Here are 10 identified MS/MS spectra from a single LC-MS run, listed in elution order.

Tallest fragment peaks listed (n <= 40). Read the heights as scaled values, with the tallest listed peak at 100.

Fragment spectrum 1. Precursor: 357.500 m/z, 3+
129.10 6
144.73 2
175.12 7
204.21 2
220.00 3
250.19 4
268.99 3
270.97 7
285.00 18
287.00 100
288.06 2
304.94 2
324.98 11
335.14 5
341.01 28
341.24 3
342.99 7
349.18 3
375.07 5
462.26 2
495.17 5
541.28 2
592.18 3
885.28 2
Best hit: KYGLNC[Carbamidomethyl]C[Carbamidomethyl]R, probability 0.90
Residues the ladder does not order: K1-G3
Matched peaks:
y1 175.12
y3 495.17
b3 349.18
b4 462.26

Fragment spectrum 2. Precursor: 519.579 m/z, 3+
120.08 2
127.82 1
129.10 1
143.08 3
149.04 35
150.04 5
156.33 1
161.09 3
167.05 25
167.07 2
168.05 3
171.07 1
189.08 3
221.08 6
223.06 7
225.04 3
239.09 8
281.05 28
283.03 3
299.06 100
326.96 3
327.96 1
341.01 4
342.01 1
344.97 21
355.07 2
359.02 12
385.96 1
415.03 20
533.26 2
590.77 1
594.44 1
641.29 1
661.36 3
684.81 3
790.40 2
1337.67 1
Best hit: STSTFDQEKTQER, probability 0.90
Protein: Chaperonin CPN60-like 2, mitochondrial (At3g13860, Q93ZM7); Location: 386-398; Residues the ladder does not order: S1-T2, S3-T4, F5-Q7, E8-K9, T10-R13
Matched peaks:
y4 533.26
y6 790.40
y9^2 590.77
y11^2 684.81
b2 189.08
b2-18 171.07
a2 161.09
imm F 120.08

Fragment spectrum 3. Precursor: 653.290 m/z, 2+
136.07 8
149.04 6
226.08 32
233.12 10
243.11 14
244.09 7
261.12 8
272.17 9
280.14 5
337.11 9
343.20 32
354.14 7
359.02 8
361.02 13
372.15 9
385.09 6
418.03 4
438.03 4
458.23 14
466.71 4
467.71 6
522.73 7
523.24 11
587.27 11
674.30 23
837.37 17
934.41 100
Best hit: ENQPYSEDAPR, probability 0.99
Residues the ladder does not order: E1-N2, P10-R11
Matched peaks:
y2 272.17
y3 343.20
y4 458.23
y5 587.27
y6 674.30
y7 837.37
y8 934.41
y8^2 467.71
b2 244.09
b3 372.15
b2-18 226.08
b3-18 354.14
int(NQ) 243.11
imm Y 136.07

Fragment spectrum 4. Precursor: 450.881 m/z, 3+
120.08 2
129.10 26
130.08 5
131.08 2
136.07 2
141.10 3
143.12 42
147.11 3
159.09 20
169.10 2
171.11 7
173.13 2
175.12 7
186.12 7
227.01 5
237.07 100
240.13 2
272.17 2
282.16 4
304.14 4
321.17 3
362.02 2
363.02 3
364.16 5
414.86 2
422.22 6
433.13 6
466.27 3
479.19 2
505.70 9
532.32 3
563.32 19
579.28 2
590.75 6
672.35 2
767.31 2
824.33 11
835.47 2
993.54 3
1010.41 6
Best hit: AVGIWGC[Carbamidomethyl]KDC[Carbamidomethyl]GK, probability 0.99
Protein: Large ribosomal subunit protein eL43y (RPL37AC, Q8RXU5); Location: 51-62; Residues the ladder does not order: A1-V2, G3-I4, C10-G11
Matched peaks:
y1 147.11
y3 364.16
y4 479.19
y5^2 304.14
y6 767.31
y7 824.33
y8 1010.41
y8^2 505.70
y10^2 590.75
b2 171.11
y1-18 129.10
y1-17 130.08
y2-18 186.12
a2 143.12
imm W 159.09

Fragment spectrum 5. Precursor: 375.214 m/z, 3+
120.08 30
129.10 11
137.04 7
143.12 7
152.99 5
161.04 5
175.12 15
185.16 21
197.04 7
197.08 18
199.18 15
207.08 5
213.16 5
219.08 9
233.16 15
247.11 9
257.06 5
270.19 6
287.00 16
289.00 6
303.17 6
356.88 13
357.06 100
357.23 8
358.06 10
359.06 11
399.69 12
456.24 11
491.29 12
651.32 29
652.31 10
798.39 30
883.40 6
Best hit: VIIFC[Carbamidomethyl]STKR, probability 0.99
Residues the ladder does not order: V1-I2, S6-K8
Matched peaks:
y1 175.12
y4 491.29
y5 651.32
y6 798.39
y6^2 399.69
y7^2 456.24
b2 213.16
a2 185.16
imm F 120.08

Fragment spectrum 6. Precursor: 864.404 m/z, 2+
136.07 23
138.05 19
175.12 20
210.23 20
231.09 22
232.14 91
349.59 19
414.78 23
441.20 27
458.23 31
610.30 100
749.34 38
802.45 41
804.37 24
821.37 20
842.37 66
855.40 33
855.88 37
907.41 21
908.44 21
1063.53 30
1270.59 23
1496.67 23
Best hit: TEYDRGVNTFSPEGR, probability 0.90
Residues the ladder does not order: T1-E2, Y3-D4, G6-V7, N8-S11, P12-E13
Matched peaks:
y1 175.12
y2 232.14
y4 458.23
y8 907.41
y10 1063.53
y11^2 610.30
y13^2 749.34
b2 231.09
b7 821.37
b11 1270.59
b13 1496.67
y4-17 441.20
b7-17 804.37
p-18^2 855.40
p-17^2 855.88
imm Y 136.07

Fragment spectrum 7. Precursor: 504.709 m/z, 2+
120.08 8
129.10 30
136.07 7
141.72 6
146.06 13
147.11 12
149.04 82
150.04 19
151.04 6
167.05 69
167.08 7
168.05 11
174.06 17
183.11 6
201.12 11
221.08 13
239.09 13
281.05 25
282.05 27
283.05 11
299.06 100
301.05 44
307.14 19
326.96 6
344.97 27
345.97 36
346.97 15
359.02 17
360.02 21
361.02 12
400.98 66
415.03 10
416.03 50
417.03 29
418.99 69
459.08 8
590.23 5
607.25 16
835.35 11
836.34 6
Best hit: [Acetyl]-MDLNGEC[Carbamidomethyl]K, probability 0.90
Residues the ladder does not order: D2-L3, N4-E6
Matched peaks:
y1 147.11
y2 307.14
y5 607.25
y7 835.35
b1 174.06
y1-18 129.10
a1 146.06

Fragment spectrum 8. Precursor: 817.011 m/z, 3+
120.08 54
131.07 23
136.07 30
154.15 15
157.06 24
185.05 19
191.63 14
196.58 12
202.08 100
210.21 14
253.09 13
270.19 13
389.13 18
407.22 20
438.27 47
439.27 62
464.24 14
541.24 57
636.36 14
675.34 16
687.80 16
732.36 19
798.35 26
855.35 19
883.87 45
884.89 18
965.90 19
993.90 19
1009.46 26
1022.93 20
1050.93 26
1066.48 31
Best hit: SNFGGGYGDGYGGGHGGGYGGPGGPYK, probability 0.90
Residues the ladder does not order: S1-N2, G6-Y7, D9-Y11, G12-H15, G17-Y19, G21-G23, P25-K27
Matched peaks:
y3 407.22
y4 464.24
y7 675.34
y8 732.36
y11 1009.46
y12 1066.48
y16^2 687.80
y19^2 855.35
y20^2 883.87
y22^2 993.90
y24^2 1050.93
b2 202.08
b2-17 185.05
imm F 120.08
imm Y 136.07

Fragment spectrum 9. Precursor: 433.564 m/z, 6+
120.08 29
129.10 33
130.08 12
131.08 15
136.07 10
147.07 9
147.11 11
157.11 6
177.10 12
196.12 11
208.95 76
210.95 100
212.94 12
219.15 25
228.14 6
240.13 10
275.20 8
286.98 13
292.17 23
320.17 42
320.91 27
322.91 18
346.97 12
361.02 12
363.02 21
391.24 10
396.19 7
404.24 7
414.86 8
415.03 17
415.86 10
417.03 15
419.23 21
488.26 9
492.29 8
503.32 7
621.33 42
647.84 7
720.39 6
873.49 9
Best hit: RYVSSATEHSAIGNHIDQLIEKK, probability 0.90
Residues the ladder does not order: R1-Y2, S4-I12, G13-I16, D17-I20
Matched peaks:
y1 147.11
y2 275.20
y3 404.24
y7 873.49
y11^2 647.84
b2 320.17
b3 419.23
y1-18 129.10
y1-17 130.08
b4-18 488.26
a2 292.17
a3 391.24
imm Y 136.07

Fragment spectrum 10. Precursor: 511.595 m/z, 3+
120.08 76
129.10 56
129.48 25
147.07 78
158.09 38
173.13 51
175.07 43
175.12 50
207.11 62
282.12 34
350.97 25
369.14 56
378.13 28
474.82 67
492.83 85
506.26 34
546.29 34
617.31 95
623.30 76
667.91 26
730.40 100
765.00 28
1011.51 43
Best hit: SSLSFSGHLAELER, probability 0.90
Residues the ladder does not order: S4-F5, S6-H8, A10-E13
Matched peaks:
y1 175.12
y5 617.31
y6 730.40
y9 1011.51
y9^2 506.26
y11^2 623.30
b2 175.07
y1-17 158.09
a2 147.07
imm F 120.08

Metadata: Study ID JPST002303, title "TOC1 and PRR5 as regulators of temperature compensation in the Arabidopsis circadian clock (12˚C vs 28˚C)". This one is from Arabidopsis thaliana. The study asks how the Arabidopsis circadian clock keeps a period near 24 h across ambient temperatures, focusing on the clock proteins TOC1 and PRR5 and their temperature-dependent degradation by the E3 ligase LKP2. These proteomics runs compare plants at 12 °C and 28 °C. The proteins had been digested by trypsin. Instrument used: Orbitrap Exploris 480. Fragmentation used: HCD.